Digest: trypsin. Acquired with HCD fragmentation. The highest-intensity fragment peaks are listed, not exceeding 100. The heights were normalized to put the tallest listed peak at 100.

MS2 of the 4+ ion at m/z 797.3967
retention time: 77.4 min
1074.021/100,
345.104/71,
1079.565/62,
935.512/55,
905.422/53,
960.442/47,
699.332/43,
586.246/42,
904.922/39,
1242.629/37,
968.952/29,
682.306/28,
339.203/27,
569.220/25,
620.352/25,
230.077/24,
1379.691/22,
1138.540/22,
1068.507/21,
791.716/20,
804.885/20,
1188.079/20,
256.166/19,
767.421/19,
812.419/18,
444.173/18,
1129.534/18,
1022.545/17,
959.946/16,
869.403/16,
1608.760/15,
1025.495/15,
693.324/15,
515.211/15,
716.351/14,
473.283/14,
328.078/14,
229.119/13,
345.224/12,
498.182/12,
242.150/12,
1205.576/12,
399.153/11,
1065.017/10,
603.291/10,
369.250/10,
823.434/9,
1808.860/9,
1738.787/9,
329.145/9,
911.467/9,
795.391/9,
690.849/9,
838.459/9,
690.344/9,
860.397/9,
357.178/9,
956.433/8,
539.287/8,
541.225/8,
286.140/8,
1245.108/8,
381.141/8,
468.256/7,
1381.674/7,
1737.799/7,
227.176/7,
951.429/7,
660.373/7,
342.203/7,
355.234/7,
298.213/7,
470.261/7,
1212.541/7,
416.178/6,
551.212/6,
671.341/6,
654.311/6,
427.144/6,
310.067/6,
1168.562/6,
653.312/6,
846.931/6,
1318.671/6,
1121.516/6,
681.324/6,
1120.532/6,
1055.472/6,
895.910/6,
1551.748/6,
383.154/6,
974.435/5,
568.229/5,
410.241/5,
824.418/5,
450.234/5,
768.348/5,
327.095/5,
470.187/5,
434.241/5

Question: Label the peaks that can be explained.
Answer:
227.176: internal II
229.119: internal VE
230.077: b2
242.150: internal IQ
256.166: internal AAI
286.140: internal DVA
298.213: internal AII
327.095: b3-H2O
328.078: b3-NH3
329.145: internal NDV
339.203: internal PIQ
342.203: internal IVE
345.104: b3
345.224: y3
355.234: internal VAAI
357.178: internal DVAA
369.250: internal AAII
410.241: internal PIQA
416.178: a4
427.144: b4-NH3
444.173: b4
468.256: y8^2+
473.283: y4
498.182: b5-NH3
515.211: b5
539.287: internal PIQAE
569.220: b6-NH3
586.246: b6
620.352: y5
671.341: a7
681.324: b7-H2O
682.306: b7-NH3
690.344: y12^2+
690.849: y12^2+ M+1
699.332: b7
716.351: y20^3+
767.421: y6
795.391: b8-NH3
804.885: y15^2+
812.419: b8
838.459: y7
860.397: y16-H2O^2+
869.403: y16^2+
895.910: y17-H2O^2+
904.922: y17^2+
905.422: y17^2+ M+1
935.512: y8
959.946: y18-H2O^2+
960.442: y18-NH3^2+
968.952: y18^2+
1022.545: y9
1025.495: y19^2+
1065.017: y20-H2O^2+
1074.021: y20^2+
1079.565: y10
1129.534: y21-H2O^2+
1138.540: y21^2+
1188.079: y22^2+
1242.629: y11
1379.691: y12
1551.748: y14
1608.760: y15
1737.799: y16

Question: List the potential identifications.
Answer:
#1 DNDVAAIIVEPIQAEGGDHYGSPAFFQGLR, 98%

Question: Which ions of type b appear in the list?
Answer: b2, b3, b4, b5, b6, b7 and b8.